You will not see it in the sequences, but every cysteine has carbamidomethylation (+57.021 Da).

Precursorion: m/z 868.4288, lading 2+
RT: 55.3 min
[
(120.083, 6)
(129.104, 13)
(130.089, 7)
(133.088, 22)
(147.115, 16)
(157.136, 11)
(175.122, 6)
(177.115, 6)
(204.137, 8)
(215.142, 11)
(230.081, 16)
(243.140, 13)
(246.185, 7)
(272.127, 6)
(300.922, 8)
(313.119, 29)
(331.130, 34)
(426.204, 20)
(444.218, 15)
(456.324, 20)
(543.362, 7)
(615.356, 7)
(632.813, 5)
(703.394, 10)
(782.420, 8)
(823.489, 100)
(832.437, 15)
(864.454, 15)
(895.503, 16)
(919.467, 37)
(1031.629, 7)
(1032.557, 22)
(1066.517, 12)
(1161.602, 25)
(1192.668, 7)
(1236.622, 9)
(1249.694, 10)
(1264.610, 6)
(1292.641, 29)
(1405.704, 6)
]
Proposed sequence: DNTLMELSECSPIVK
Confidence in the match: very strong, 99%
Modifications: only the fixed ones
Intensity explained: 55%
Cleavages seen: 12 of 14
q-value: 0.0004
Protein match: HD domain-containing protein (ywfO, A0A1D2L269)
Protein positions: 380-394
Species: Brochothrix thermosphacta
Observed mass: 1734.843 Da
Order not shown by the fragments: D1-N2, P12-I13
Assigned peaks: {"y1-H2O": 129.104, "y1-NH3": 130.089, "y1": 147.115, "internal-TL": 215.142, "b2": 230.081, "internal-EL": 243.140, "y2": 246.185, "b3-H2O": 313.119, "b3": 331.130, "b4-H2O": 426.204, "b4": 444.218, "y4": 456.324, "y5": 543.362, "y6": 703.394, "y7": 832.437, "y8": 919.467, "y9": 1032.557, "y10": 1161.602, "y11": 1292.641}

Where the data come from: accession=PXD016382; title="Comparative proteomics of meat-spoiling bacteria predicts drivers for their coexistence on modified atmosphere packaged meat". The sample: material: bacterial cells; medium: meat simulation medium; time: exponential growth phase. Digested with trypsin. Fragmentation: HCD; instrument: Q Exactive HF-X.